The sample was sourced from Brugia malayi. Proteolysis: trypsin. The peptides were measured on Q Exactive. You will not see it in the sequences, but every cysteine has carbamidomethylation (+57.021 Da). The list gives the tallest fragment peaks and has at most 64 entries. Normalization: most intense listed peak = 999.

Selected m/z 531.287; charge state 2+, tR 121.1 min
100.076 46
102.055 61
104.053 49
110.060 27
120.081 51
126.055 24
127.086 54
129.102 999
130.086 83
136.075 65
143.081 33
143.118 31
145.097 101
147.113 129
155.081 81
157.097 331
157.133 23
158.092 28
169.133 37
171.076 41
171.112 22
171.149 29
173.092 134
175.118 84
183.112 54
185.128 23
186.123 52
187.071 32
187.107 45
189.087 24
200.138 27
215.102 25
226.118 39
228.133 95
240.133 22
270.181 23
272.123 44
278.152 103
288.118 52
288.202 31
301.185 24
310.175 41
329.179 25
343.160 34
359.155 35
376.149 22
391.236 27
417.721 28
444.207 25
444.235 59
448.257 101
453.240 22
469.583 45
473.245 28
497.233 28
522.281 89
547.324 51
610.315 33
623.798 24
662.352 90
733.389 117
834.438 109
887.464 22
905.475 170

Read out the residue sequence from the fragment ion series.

The precursor at m/z 531.287, charge 2+, has a neutral mass of 1060.559 Da.

With water plus a proton (19.018) as the starting point, the y ladder from the C-terminus reads:
y1 147.113: +128.095 = K
y2 278.152: +131.039 = M
y3 391.236: +113.084 = L/I
y4 448.257: +57.021 = G
y5 547.324: +99.067 = V
y6 662.352: +115.028 = D
y7 733.389: +71.037 = A
y8 834.438: +101.049 = T
y9 905.475: +71.037 = A
Intact peptide (MH+) less the final y ion: 156.09 = possibly R, or G + V

From a start of one proton (1.007), the b ions read from the N-terminal end:
b? 157.097: +156.090 = possibly R, or G + V
b? 228.133: +71.036 = A
b? 329.179: +101.046 = T

Combined: [gap 156.090]ATADVGLMK. These steps give only the mass of each gap. I and L are not distinguished.

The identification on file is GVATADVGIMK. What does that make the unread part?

Gap 156.090 -> GV (156.090)
Total: 1060.559 Da calculated, 1060.559 Da from the precursor.

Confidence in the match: 0.99
Peak annotations:
147.113	y1
278.152	y2
391.236	y3
448.257	y4
547.324	y5
662.352	y6
733.389	y7
834.438	y8
417.721	y8²⁺
905.475	y9
453.240	y9²⁺
157.097	b2
228.133	b3
329.179	b4
130.086	y1-NH3
887.464	y9-H2O
444.235	y9-H2O²⁺
497.233	b6-H2O
129.102	a2
200.138	a3
301.185	a4
522.281	precursor-H2O²⁺
143.118	internal-VA-CO
145.097	internal-AT-CO
155.081	internal-AT-H2O
171.112	internal-VA
173.092	internal-AT
187.071	internal-AD
187.107	internal-DV-CO
215.102	internal-DV
270.181	internal-VGI
272.123	internal-DVG
288.118	internal-TAD
343.160	internal-ADVG
359.155	internal-ATAD
104.053	imm(M)